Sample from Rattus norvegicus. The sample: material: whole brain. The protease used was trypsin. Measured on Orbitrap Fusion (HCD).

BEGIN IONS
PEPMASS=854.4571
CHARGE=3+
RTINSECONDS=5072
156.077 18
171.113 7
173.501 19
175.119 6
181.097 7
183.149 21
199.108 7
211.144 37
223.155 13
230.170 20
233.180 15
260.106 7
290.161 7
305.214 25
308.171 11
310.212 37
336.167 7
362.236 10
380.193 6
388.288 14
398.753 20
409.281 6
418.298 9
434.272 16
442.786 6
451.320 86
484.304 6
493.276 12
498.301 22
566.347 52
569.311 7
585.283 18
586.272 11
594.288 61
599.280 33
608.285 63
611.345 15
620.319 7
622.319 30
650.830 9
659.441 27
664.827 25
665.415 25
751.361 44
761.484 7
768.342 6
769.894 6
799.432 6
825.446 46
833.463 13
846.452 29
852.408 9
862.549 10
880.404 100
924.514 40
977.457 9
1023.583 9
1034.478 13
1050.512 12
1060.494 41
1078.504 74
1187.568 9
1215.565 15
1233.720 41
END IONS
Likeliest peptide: (+304.21)-GMEEEPTHLPLVVC(+57.02)VDK(+304.21)
Confidence in the match: very strong, 99%
Modifications: a TMTpro tag on the N-terminus, carbamidomethylation on C14 and a TMTpro tag on K17 | Chemical formula: C100[13C]14H187N23[15N]4O34S2 | Monoisotopic mass: 2560.3526 Da | Share of listed intensity explained: 69% | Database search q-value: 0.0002 | Taxon: Rattus norvegicus | Measured neutral mass: 2560.349 Da | Residues whose order the peaks leave open: P10-L11
Fragment matches:
m/z 171.113: int PT-CO
m/z 181.097: int PT-H2O
m/z 183.149: int LP-CO
m/z 199.108: int PT
m/z 211.144: int LP
m/z 260.106: int VC(+57.02)
m/z 305.214: intact tag
m/z 310.212: int PLV
m/z 336.167: int PTH
m/z 362.236: b1
m/z 409.281: int PLVV
m/z 451.320: y1
m/z 493.276: b2
m/z 566.347: y2
m/z 569.311: int PLVVC(+57.02)
m/z 599.280: b8-H2O++
m/z 608.285: b8++
m/z 622.319: b3
m/z 664.827: b9++
m/z 665.415: y3
m/z 751.361: b4
m/z 769.894: b11++
m/z 825.446: y4
m/z 852.408: a5
m/z 880.404: b5
m/z 924.514: y5
m/z 977.457: b6
m/z 1023.583: y6
m/z 1050.512: a7
m/z 1060.494: b7-H2O
m/z 1078.504: b7
m/z 1187.568: a8
m/z 1215.565: b8
m/z 1233.720: y8